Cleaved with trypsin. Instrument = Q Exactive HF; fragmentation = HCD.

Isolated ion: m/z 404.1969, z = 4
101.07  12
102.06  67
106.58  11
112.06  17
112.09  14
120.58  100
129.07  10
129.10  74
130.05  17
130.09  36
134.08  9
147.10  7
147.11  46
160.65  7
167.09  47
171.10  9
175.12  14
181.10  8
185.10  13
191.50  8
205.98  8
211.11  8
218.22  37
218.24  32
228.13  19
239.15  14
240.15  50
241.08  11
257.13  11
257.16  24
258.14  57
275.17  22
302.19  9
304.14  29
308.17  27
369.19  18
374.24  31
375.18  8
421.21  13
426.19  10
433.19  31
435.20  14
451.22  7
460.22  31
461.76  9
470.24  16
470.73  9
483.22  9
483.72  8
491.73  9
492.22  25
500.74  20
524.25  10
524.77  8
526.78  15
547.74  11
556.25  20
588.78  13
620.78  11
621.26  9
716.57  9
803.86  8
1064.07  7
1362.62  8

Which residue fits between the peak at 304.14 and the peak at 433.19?
The residue mass of glutamate (E) is 129.04, which matches the gap of 129.05.

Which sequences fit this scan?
{"RM[Oxidation]EELH[Carbamidomethyl]NQEVQK": "85%", "another sequence or form": "15%"}

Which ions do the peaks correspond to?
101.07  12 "Imm-Q"
102.06  67 "Imm-E"
106.58  11 "unknown"
112.06  17 "unknown"
112.09  14 "Imm-R-NH3"
120.58  100 "unknown"
129.07  10 "unknown"
129.10  74 "y_1-H2O"
130.05  17 "unknown"
130.09  36 "y_1-NH3"
134.08  9 "unknown"
147.10  7 "unknown"
147.11  46 "y_1"
160.65  7 "unknown"
167.09  47 "unknown"
171.10  9 "unknown"
175.12  14 "unknown"
181.10  8 "unknown"
185.10  13 "unknown"
191.50  8 "unknown"
205.98  8 "unknown"
211.11  8 "unknown"
218.22  37 "unknown"
218.24  32 "unknown"
228.13  19 "unknown"
239.15  14 "unknown"
240.15  50 "unknown"
241.08  11 "unknown"
257.13  11 "unknown"
257.16  24 "y_2-H2O"
258.14  57 "y_2-NH3"
275.17  22 "y_2"
302.19  9 "unknown"
304.14  29 "b_2"
308.17  27 "unknown"
369.19  18 "b_3-CH4SO"
374.24  31 "y_3"
375.18  8 "unknown"
421.21  13 "unknown"
426.19  10 "b_6-H2O^2"
433.19  31 "b_3"
435.20  14 "b_6^2"
451.22  7 "unknown"
460.22  31 "unknown"
461.76  9 "unknown"
470.24  16 "y_7^2"
470.73  9 "unknown"
483.22  9 "b_7-H2O^2"
483.72  8 "unknown"
491.73  9 "unknown"
492.22  25 "b_7^2"
500.74  20 "unknown"
524.25  10 "unknown"
524.77  8 "unknown"
526.78  15 "y_8^2"
547.74  11 "b_8-NH3^2"
556.25  20 "b_8^2"
588.78  13 "unknown"
620.78  11 "b_9^2"
621.26  9 "unknown"
716.57  9 "unknown"
803.86  8 "unknown"
1064.07  7 "unknown"
1362.62  8 "unknown"